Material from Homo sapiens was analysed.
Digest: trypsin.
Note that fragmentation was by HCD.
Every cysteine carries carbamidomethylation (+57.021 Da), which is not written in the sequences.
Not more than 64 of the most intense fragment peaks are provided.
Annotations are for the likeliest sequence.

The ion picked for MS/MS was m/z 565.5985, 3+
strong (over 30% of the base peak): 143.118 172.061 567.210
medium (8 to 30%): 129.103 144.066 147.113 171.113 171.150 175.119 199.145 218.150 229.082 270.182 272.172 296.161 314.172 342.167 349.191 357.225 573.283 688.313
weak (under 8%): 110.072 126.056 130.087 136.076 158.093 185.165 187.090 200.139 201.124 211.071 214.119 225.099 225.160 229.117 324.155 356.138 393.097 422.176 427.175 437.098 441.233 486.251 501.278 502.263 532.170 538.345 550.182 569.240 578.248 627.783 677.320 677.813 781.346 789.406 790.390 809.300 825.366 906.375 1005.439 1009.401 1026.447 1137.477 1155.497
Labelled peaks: 147.113 is y1 | 218.150 is y2 | 349.191 is y3 | 486.251 is y4 | 573.283 is y5 | 688.313 is y6 | 825.366 is y7 | 1026.447 is y9 | 1155.497 is y10 | 578.248 is y10++ | 627.783 is y11++ | 677.320 is y12++ | 172.061 is b1 | 229.082 is b2 | 342.167 is b3 | 441.233 is b4 | 129.103 is y1-H2O | 130.087 is y1-NH3 | 200.139 is y2-H2O | 201.124 is y2-NH3 | 1137.477 is y10-H2O | 569.240 is y10-H2O++ | 211.071 is b2-H2O | 324.155 is b3-H2O | 144.066 is a1 | 314.172 is a3 | 270.182 is internal GIV | 356.138 is internal SHM | 427.175 is internal SHMA | 110.072 is immonium H
Possible peptides:
1. [Acetyl]-EGIVVESNHDSHMAK, secure, 99%
Modified residues: acetylation on the N-terminus
Intensity explained: 44%
Bonds covered: 13 of 14
From protein: Na(+)/H(+) exchange regulatory cofactor NHE-RF3 (PDZK1, Q5T2W1)
Position in protein: 486-500
Organism: Homo sapiens
Stretches of unproven order: S7-N8